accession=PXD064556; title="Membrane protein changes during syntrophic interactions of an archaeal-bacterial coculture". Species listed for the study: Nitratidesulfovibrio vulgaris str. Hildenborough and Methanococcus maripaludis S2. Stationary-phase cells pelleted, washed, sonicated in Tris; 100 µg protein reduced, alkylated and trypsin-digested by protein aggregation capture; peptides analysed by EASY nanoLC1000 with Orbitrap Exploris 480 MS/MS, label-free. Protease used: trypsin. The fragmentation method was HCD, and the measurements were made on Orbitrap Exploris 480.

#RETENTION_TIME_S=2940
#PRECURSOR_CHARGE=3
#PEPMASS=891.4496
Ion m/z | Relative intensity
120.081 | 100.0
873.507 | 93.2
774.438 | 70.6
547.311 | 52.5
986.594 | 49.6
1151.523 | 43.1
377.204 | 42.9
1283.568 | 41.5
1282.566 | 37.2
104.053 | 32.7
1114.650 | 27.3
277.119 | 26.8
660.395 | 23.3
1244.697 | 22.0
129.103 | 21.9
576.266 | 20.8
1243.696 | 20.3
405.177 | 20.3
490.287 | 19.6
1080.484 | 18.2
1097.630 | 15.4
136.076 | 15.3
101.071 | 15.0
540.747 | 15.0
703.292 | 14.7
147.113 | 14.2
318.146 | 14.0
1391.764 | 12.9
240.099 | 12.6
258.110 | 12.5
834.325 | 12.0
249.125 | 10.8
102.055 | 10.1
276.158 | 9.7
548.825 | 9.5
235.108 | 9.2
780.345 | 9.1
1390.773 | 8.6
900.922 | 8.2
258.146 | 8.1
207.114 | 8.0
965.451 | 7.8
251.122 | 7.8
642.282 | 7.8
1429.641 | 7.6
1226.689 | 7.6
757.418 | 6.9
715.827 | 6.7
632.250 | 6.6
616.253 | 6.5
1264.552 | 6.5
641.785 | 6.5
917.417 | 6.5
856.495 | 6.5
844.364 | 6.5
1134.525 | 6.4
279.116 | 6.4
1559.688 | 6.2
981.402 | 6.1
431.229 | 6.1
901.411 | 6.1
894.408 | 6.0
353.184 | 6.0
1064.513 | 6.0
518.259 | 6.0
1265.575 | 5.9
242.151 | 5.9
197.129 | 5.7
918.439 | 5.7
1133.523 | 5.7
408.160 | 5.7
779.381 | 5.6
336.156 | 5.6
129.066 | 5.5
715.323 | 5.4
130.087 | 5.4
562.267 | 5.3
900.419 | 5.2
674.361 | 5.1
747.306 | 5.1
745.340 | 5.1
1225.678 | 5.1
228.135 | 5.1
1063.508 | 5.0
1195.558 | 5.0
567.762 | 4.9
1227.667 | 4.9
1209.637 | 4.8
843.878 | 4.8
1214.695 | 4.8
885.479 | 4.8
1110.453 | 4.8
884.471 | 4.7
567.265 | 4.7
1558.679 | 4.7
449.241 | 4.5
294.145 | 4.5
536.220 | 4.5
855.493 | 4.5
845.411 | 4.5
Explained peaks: y1 +K = 147.11 | y2 +E = 276.16 | y3 +T = 377.20 | y4 +L = 490.29 | y5 +G = 547.31 | y6 +L = 660.40 | y7 +N = 774.44 | y8 +V = 873.51 | y9 +L = 986.59 | y10 +Q = 1114.65 | y11 +E = 1243.70 | y12 +F = 1390.77 | b2 +FS = 235.11 | b3 +T = 336.16 | b4 +I = 449.24 | b9 = 965.45 | b10 +D = 1080.48 | b10^2+ = 540.75 | b11 +A = 1151.52 | b11^2+ = 576.27 | b12 +M = 1282.57 | b12^2+ = 641.79 | b13 +F = 1429.64 | b13^2+ = 715.32 | b14 +E = 1558.68 | b15^2+ +Q = 843.88 | b16^2+ +L = 900.42 | b19^2+ +VNL = 1063.51 | y1-H2O = 129.10 | y1-NH3 = 130.09 | y2-H2O = 258.15 | y7-NH3 = 757.42 | y8-H2O = 855.49 | y10-NH3 = 1097.63 | y10-H2O^2+ = 548.83 | y11-H2O = 1225.68 | b3-H2O = 318.15 | b4-H2O = 431.23 | b5-H2O = 518.26 | b11-H2O = 1133.52 | b11-H2O^2+ = 567.27 | b11-NH3^2+ = 567.76 | b12-H2O = 1264.55 | a2 = 207.11 | internal-NL = 228.14 | internal-EQ-H2O = 240.10 | internal-QL = 242.15 | internal-FE-CO = 249.13 | internal-MF-CO = 251.12 | internal-EQ = 258.11 | internal-FE = 277.12 | internal-MF = 279.12 | internal-FEQ = 405.18 | internal-MFE = 408.16 | internal-MFEQ = 536.22 | immonium Q = 101.07 | immonium E = 102.06 | immonium M = 104.05 | immonium F = 120.08 | b12^2+ 13C = 642.28 | b13^2+ 13C = 715.83 | b16^2+ 13C = 900.92 | b11-H2O 13C = 1134.53 | y11-H2O 13C = 1226.69 | y11 13C = 1244.70 | b12 13C = 1283.57 | b14 13C = 1559.69
Rank 1: FSTISKDDADAMFEQLVNLGLTEK - firm, 99%
Modifications: none; Monoisotopic mass: 2671.3051 Da; Precursor error: +8.2 ppm; Explained intensity: 84%; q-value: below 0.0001; Observed mass: 2671.327 Da